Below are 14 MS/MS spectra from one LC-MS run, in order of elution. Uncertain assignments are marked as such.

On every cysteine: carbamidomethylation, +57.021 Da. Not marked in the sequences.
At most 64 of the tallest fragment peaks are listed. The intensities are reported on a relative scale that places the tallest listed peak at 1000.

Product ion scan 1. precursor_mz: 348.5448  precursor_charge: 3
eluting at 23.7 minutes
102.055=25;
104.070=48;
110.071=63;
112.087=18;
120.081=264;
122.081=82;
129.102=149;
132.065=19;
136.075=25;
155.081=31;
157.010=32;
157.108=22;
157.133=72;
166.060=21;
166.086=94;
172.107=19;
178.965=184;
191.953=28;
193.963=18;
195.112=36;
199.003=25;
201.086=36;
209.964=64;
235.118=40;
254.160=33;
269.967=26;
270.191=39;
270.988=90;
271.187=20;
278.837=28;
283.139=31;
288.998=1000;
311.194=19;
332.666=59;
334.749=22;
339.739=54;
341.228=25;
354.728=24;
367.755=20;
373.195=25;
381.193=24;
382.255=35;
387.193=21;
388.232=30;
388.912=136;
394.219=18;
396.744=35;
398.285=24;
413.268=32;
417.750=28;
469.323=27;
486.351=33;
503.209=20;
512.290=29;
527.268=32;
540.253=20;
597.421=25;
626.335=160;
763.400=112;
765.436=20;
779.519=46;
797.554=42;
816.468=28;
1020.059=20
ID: RLKAKVEEA 0.90
Precursor mass error: -0.9 ppm; Backbone bonds with an ion: 5 of 8; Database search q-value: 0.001; Precursor neutral mass: 1042.613 Da
Fragment assignments: 102.055 imm. E | 112.087 imm. R-NH3 | 201.086 y2-H2O+ | 270.191 b2+ | 339.739 b6-H2O++ | 398.285 b3+ | 413.268 b7++ | 469.323 b4+ | 597.421 b5+

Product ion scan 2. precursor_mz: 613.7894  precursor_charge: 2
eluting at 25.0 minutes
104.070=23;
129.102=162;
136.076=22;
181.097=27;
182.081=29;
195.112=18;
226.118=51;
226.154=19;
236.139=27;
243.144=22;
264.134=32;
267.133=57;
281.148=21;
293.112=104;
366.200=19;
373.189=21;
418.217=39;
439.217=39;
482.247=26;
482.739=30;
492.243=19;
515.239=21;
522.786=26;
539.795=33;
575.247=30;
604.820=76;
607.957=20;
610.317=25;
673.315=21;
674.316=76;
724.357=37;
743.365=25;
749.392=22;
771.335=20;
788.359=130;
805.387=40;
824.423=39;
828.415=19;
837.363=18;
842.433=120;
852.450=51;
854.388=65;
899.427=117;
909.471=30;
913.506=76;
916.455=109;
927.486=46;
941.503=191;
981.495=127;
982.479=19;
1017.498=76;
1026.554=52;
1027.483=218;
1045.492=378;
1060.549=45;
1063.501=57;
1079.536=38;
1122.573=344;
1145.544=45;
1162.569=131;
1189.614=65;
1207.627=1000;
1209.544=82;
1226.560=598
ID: M[Oxidation]PKSDVNKEY 0.99
Precursor mass error: -0.5 ppm; Backbone bonds with an ion: 8 of 9; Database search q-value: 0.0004; Precursor neutral mass: 1225.564 Da
Fragment assignments: 136.076 imm. Y | 181.097 b2-CH4SO+ | 182.081 y1+ | 293.112 y2-H2O+ | 373.189 b3+ | 439.217 y3+ | 482.739 y8-H2O++ | 575.247 b5+ | 610.317 b6-CH4SO+ | 674.316 b6+ | 724.357 b7-CH4SO+ | 771.335 b7-NH3+ | 788.359 b7+ | 837.363 y7-NH3+ | 852.450 b8-CH4SO+ | 854.388 y7+ | 899.427 b8-NH3+ | 916.455 b8+ | 981.495 b9-CH4SO+ | 982.479 y8+ | 1017.498 a9+ | 1027.483 b9-H2O+ | 1045.492 b9+ | 1079.536 y9+

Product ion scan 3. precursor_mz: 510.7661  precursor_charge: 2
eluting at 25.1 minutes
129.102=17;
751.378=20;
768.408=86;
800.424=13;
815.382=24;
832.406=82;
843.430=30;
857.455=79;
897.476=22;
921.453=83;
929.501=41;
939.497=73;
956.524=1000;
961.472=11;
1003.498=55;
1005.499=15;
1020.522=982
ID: RM[Oxidation]ASRVDAV 0.60
Precursor neutral mass: 1019.518 Da
Fragment assignments: 768.408 b7-CH4SO+ | 800.424 y8-CH4SO+ | 815.382 b7-NH3+ | 832.406 b7+ | 1020.522 precursor+

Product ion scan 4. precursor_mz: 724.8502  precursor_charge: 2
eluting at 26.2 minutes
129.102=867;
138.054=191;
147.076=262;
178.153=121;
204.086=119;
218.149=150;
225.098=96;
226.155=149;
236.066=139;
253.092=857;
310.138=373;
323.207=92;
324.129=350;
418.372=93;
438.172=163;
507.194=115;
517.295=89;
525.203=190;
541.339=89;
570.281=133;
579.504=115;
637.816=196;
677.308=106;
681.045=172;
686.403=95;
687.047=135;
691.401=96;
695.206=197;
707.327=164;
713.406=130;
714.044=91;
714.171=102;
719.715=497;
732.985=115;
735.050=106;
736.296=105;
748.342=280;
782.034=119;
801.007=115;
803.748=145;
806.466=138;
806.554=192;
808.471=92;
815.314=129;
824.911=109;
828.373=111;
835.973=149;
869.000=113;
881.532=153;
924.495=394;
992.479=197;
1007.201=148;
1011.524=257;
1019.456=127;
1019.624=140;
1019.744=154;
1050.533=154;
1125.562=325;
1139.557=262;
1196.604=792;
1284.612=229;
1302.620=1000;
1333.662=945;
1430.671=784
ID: DHANSPNKKFYQ 0.99
Precursor mass error: +1.0 ppm; Backbone bonds with an ion: 8 of 11; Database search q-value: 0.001; Precursor neutral mass: 1447.686 Da
Fragment assignments: 147.076 y1+ | 225.098 a2+ | 253.092 b2+ | 310.138 y2+ | 324.129 b3+ | 438.172 b4+ | 507.194 b5-H2O+ | 525.203 b5+ | 570.281 b10++ | 736.296 b7+ | 924.495 y7+ | 1011.524 y8+ | 1125.562 y9+ | 1139.557 b10+ | 1196.604 y10+ | 1284.612 b11-H2O+ | 1302.620 b11+ | 1333.662 y11+

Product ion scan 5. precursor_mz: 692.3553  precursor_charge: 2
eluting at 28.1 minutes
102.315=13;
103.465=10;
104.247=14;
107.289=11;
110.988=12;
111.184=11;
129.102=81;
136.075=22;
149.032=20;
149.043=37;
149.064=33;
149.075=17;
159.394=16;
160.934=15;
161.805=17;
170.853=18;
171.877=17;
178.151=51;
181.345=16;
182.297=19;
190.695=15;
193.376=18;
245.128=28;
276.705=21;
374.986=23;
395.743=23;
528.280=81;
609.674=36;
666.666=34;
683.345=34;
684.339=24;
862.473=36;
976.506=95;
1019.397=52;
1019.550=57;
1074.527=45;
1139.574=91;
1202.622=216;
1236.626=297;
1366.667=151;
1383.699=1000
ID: FPYNHRMKKY 0.99
Precursor mass error: +3.1 ppm; Backbone bonds with an ion: 6 of 9; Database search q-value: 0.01; Precursor neutral mass: 1382.696 Da
Fragment assignments: 136.075 imm. Y | 245.128 b2+ | 683.345 precursor-H2O++ | 862.473 y6+ | 976.506 y7+ | 1074.527 b8+ | 1139.574 y8+ | 1202.622 b9+ | 1236.626 y9+ | 1383.699 precursor+

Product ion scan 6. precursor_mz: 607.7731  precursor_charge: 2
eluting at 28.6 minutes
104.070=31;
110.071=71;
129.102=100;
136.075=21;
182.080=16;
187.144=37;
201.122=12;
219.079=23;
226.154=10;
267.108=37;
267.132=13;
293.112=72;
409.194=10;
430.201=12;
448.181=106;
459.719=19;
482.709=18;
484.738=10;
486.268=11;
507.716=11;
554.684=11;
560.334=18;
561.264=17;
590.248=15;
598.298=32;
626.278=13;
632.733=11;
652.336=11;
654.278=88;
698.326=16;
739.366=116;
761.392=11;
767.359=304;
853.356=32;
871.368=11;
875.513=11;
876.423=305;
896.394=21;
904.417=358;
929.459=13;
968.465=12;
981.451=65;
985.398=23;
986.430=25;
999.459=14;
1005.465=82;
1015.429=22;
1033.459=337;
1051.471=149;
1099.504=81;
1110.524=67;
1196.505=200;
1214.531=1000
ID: DMNRHLHEY 0.99
Precursor mass error: +1.5 ppm; Backbone bonds with an ion: 7 of 8; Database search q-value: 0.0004; Precursor neutral mass: 1213.532 Da
Fragment assignments: 110.071 imm. H | 136.075 imm. Y | 182.080 y1+ | 219.079 a2+ | 293.112 y2-H2O+ | 448.181 y3+ | 484.738 y7++ | 561.264 y4+ | 626.278 a5+ | 654.278 b5+ | 698.326 y5+ | 739.366 a6+ | 767.359 b6+ | 876.423 a7+ | 904.417 b7+ | 968.465 y7+ | 1005.465 a8+ | 1033.459 b8+ | 1099.504 y8+ | 1214.531 precursor+

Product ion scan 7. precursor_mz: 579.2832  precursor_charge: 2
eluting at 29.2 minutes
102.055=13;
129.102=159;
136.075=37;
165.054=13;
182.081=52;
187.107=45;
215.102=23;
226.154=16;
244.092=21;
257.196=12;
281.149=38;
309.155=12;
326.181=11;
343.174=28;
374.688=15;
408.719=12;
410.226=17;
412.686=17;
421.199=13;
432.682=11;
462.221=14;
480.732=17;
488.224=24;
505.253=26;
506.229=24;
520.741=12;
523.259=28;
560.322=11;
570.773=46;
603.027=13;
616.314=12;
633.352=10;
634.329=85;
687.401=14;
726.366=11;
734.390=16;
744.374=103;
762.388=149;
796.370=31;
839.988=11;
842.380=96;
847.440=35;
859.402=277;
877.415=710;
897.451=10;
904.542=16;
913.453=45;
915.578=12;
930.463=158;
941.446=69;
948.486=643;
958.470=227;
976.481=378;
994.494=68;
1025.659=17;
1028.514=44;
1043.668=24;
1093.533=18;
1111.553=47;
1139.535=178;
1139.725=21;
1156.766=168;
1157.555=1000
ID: EGRYKQDVY 0.99
Precursor mass error: +0.5 ppm; Backbone bonds with an ion: 6 of 8; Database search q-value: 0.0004; Precursor neutral mass: 1156.552 Da
Fragment assignments: 102.055 a1+ | 136.075 imm. Y | 182.081 y1+ | 187.107 int(DV-CO) | 215.102 int(DV) | 244.092 int(QD) | 281.149 y2+ | 309.155 b5-NH3++ | 343.174 b3+ | 488.224 b4-H2O+ | 570.773 precursor-NH3++ | 616.314 b5-H2O+ | 634.329 b5+ | 734.390 a6+ | 744.374 b6-H2O+ | 762.388 b6+ | 859.402 b7-H2O+ | 877.415 b7+ | 948.486 a8+ | 958.470 b8-H2O+ | 976.481 b8+ | 1028.514 y8+ | 1157.555 precursor+

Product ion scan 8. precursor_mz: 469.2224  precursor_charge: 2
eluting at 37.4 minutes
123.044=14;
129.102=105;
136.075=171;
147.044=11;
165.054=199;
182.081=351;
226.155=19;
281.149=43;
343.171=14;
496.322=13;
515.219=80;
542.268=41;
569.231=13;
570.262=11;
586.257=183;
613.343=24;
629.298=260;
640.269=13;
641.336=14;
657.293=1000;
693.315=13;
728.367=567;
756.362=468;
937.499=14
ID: DARGDAAVY 0.99
Precursor mass error: +0.1 ppm; Backbone bonds with an ion: 5 of 8; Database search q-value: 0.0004; Precursor neutral mass: 936.430 Da
Fragment assignments: 136.075 imm. Y | 182.081 y1+ | 281.149 y2+ | 343.171 b3+ | 515.219 b5+ | 569.231 b6-NH3+ | 586.257 b6+ | 629.298 a7+ | 640.269 b7-NH3+ | 657.293 b7+ | 728.367 a8+ | 756.362 b8+

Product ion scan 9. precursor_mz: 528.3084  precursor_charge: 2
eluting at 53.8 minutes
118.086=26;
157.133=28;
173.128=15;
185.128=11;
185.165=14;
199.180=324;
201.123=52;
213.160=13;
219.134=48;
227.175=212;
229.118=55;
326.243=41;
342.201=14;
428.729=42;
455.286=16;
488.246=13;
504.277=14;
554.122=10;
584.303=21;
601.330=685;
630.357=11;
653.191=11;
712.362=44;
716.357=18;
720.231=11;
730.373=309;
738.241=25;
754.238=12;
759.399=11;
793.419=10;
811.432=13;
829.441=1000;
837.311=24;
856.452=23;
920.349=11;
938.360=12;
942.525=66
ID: LIVEPSREL 0.99
Precursor mass error: -0.0 ppm; Backbone bonds with an ion: 5 of 8; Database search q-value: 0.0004; Precursor neutral mass: 1054.602 Da
Fragment assignments: 185.165 int(IV-CO) | 199.180 a2+ | 201.123 int(VE-CO) | 213.160 int(IV) | 227.175 b2+ | 229.118 int(VE) | 326.243 b3+ | 342.201 int(IVE) | 455.286 b4+ | 504.277 y4+ | 584.303 y5-NH3+ | 601.330 y5+ | 712.362 y6-H2O+ | 730.373 y6+ | 811.432 y7-H2O+ | 829.441 y7+ | 942.525 y8+

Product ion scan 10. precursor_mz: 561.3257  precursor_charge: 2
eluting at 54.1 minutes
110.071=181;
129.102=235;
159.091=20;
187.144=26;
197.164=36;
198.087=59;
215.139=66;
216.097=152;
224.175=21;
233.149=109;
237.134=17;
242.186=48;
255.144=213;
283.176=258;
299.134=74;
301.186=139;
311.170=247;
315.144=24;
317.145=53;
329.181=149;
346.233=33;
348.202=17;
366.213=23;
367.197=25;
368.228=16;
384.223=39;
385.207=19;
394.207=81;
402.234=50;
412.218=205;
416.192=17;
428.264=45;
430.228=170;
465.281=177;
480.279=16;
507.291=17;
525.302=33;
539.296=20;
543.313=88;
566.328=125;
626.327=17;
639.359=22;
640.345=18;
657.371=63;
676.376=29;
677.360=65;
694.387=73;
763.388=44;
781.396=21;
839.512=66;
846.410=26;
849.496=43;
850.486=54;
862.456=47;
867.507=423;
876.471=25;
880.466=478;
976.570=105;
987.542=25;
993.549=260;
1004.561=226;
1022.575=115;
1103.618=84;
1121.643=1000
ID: KLWQTPLHV 0.99
Precursor mass error: -2.2 ppm; Backbone bonds with an ion: 8 of 8; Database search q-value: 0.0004; Precursor neutral mass: 1120.637 Da
Fragment assignments: 110.071 imm. H | 159.091 imm. W | 224.175 b2-H2O+ | 237.134 y2-H2O+ | 242.186 b2+ | 255.144 y2+ | 315.144 int(WQ) | 348.202 int(PLH) | 368.228 y3+ | 416.192 int(WQT) | 428.264 b3+ | 465.281 y4+ | 539.296 b4-NH3+ | 566.328 y5+ | 639.359 b5-H2O+ | 640.345 b5-NH3+ | 657.371 b5+ | 676.376 y6-H2O+ | 677.360 y6-NH3+ | 694.387 y6+ | 839.512 a7+ | 849.496 b7-H2O+ | 850.486 b7-NH3+ | 862.456 y7-H2O+ | 867.507 b7+ | 880.466 y7+ | 976.570 a8+ | 987.542 b8-NH3+ | 993.549 y8+ | 1004.561 b8+ | 1121.643 precursor+

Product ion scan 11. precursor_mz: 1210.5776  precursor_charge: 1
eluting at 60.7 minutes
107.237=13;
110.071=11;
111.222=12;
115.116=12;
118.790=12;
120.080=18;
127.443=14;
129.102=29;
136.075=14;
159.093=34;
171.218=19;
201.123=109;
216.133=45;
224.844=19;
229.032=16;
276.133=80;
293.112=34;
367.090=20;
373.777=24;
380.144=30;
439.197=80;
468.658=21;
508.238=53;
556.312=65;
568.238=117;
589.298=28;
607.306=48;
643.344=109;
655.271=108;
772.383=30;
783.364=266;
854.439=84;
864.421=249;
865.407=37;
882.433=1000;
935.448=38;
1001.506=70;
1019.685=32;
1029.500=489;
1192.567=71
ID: FQYESKVFY 0.99
Precursor mass error: -0.2 ppm; Backbone bonds with an ion: 7 of 8; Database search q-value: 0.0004; Precursor neutral mass: 1209.570 Da
Fragment assignments: 120.080 imm. F | 136.075 imm. Y | 216.133 int(SK) | 276.133 b2+ | 293.112 int(YE) | 380.144 int(YES) | 439.197 b3+ | 508.238 int(YESK) | 556.312 y4+ | 568.238 b4+ | 643.344 y5+ | 655.271 b5+ | 772.383 y6+ | 783.364 b6+ | 854.439 a7+ | 864.421 b7-H2O+ | 865.407 b7-NH3+ | 882.433 b7+ | 935.448 y7+ | 1001.506 a8+ | 1029.500 b8+ | 1192.567 precursor-H2O+

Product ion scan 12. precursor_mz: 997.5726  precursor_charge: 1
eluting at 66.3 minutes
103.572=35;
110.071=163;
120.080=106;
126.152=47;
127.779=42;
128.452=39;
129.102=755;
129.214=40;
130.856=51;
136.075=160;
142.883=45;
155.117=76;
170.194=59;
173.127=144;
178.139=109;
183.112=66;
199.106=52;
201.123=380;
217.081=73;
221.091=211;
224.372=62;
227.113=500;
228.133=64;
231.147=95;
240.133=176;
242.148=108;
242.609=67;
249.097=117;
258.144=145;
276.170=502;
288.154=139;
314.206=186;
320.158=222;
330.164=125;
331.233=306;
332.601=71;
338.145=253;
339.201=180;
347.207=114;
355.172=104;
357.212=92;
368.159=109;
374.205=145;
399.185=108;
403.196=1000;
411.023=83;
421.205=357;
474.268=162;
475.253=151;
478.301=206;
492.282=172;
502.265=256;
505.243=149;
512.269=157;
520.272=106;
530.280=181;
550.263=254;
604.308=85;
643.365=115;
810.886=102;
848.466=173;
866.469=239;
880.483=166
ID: YGVTVFKAL 0.99
Precursor mass error: +0.9 ppm; Backbone bonds with an ion: 6 of 8; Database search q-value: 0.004; Precursor neutral mass: 996.565 Da
Fragment assignments: 120.080 imm. F | 136.075 imm. Y | 221.091 b2+ | 240.133 int(GVT-H2O) | 258.144 int(GVT) | 320.158 b3+ | 331.233 y3+ | 347.207 int(FKA) | 357.212 int(GVTV) | 403.196 b4-H2O+ | 421.205 b4+ | 478.301 y4+ | 492.282 a5+ | 502.265 b5-H2O+ | 520.272 b5+ | 848.466 b8-H2O+ | 866.469 b8+

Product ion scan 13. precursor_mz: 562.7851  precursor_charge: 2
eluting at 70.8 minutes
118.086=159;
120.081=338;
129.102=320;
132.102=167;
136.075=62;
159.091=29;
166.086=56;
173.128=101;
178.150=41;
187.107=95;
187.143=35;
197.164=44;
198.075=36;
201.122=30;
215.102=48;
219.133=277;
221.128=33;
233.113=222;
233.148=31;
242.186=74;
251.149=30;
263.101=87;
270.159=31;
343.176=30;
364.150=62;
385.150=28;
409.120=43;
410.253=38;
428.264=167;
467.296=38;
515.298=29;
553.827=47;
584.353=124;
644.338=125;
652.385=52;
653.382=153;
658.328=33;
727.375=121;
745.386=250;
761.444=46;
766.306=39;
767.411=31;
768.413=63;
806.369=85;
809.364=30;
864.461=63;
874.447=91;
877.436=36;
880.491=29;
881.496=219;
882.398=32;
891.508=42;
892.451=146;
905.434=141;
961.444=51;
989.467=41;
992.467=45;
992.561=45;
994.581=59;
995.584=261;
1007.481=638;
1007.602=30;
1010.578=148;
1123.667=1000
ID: KLWSETFDV 0.99
Precursor mass error: +0.6 ppm; Backbone bonds with an ion: 7 of 8; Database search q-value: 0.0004; Precursor neutral mass: 1123.556 Da
Fragment assignments: 118.086 y1+ | 120.081 imm. F | 159.091 imm. W | 215.102 y2-H2O+ | 233.113 y2+ | 242.186 b2+ | 364.150 int(TFD) | 410.253 b3-H2O+ | 428.264 b3+ | 515.298 b4+ | 644.338 b5+ | 727.375 b6-H2O+ | 745.386 b6+ | 864.461 a7+ | 874.447 b7-H2O+ | 892.451 b7+ | 989.467 b8-H2O+ | 1007.481 b8+

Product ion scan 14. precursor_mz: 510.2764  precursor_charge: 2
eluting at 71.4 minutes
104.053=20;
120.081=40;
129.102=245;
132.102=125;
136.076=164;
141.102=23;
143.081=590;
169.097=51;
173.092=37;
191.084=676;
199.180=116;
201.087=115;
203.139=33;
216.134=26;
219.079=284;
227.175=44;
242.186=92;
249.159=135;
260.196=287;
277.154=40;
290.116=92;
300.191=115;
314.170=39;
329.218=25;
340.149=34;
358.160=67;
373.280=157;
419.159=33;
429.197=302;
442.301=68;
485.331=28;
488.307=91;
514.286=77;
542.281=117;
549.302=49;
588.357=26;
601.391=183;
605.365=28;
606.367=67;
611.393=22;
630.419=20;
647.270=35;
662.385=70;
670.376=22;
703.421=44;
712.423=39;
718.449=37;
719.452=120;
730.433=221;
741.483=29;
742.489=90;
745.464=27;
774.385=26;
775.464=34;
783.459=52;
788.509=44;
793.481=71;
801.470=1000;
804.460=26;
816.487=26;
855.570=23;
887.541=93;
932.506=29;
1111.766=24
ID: SMAELDIKL 0.99
Precursor mass error: +1.3 ppm; Backbone bonds with an ion: 8 of 8; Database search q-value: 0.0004; Precursor neutral mass: 1018.538 Da
Fragment assignments: 104.053 imm. M | 132.102 y1+ | 173.092 int(AE-CO) | 191.084 a2+ | 201.087 int(AE) | 219.079 b2+ | 242.186 y2-H2O+ | 260.196 y2+ | 290.116 b3+ | 314.170 int(AEL) | 340.149 int(ELD-H2O) | 358.160 int(ELD) | 373.280 y3+ | 419.159 b4+ | 429.197 int(AELD) | 488.307 y4+ | 601.391 y5+ | 647.270 b6+ | 712.423 y6-H2O+ | 730.433 y6+ | 783.459 y7-H2O+ | 801.470 y7+ | 932.506 y8+
Apparently also in the isolation window: YLSKIIPAL, 2+, precursor 509.32. Ions: 203.139 y2+ | 277.154 b2+ | 300.191 y3+ | 605.365 b5+ | 718.449 b6+ | 741.483 y7+

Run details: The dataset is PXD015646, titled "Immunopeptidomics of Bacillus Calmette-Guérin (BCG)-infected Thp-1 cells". Sample conditions: organism: Homo sapiens infected with Mycobacterium bovis BCG; strain: THP-1; material: macrophage-like cells (PMA-differentiated); treatment: infection with BCG-GFP; extract: HLA class I-bound peptides (W6/32 immunoprecipitation); fraction: pooled odd HPLC fractions. Protease digestion: not performed. Measured on Orbitrap Fusion Lumos.